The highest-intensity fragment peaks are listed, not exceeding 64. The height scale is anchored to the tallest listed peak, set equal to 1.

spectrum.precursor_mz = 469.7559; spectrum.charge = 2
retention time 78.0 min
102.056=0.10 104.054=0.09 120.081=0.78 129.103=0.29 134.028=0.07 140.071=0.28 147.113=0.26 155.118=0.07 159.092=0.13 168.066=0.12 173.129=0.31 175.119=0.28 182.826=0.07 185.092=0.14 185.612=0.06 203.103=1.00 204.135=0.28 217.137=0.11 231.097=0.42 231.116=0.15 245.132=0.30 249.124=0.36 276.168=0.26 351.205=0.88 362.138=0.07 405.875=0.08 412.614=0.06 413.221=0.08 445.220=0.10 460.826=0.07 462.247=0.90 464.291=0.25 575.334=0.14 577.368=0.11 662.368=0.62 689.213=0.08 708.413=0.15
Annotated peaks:
* 147.11 = y_1+ +K
* 204.14 = y_2+ +G
* 351.21 = y_3+ +F
* 464.29 = y_4+ +I
* 577.37 = y_5+ +L
* 708.41 = y_6+ +M
* 231.10 = b_2+ +TE
* 362.14 = b_3+ +M
* 129.10 = y_1-H2O+
* 203.10 = a_2+
* 217.14 = ML-CO internal
* 245.13 = ML internal
* 102.06 = E immonium
* 104.05 = M immonium
* 120.08 = F immonium
What it could be:
1. TEMLIFGK | 0.99
Chemical formula: C43H71N9O12S
Precursor error: +3.1 ppm
Intensity explained: 54%
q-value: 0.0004
Source protein: Enoyl-CoA delta isomerase 2 (ECI2, O75521)
Position in protein: 297-304
Species: Homo sapiens

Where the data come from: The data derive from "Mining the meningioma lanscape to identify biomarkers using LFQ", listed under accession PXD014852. Organism(s): Homo sapiens. Conditions of this sample: material: brain tumor tissue; clinical group: meningioma. For digestion, trypsin was used. Setup: Q Exactive, HCD.